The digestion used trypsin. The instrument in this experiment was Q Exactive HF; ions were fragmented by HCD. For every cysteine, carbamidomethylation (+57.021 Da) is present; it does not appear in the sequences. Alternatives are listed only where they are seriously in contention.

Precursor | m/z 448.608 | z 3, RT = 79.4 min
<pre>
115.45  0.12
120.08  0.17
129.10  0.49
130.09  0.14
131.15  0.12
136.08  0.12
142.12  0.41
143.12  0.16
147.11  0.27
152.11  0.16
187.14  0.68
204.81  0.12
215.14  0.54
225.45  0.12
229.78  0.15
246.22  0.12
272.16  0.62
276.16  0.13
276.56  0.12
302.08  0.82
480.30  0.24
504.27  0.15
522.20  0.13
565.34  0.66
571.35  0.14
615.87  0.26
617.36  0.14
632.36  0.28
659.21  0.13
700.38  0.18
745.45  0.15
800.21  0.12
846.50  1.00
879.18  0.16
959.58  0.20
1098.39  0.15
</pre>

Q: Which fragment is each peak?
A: 129.10 = y1-H2O; 130.09 = y1-NH3; 147.11 = y1; 187.14 = a2; 215.14 = b2; 272.16 = b3; 276.16 = y2; 480.30 = y8(2+); 504.27 = y4; 565.34 = y10(2+); 615.87 = y11(2+); 632.36 = y5; 745.45 = y6; 846.50 = y7; 959.58 = y8

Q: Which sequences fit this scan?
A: LTGLITIKDIEK
Confidence in the match: 99%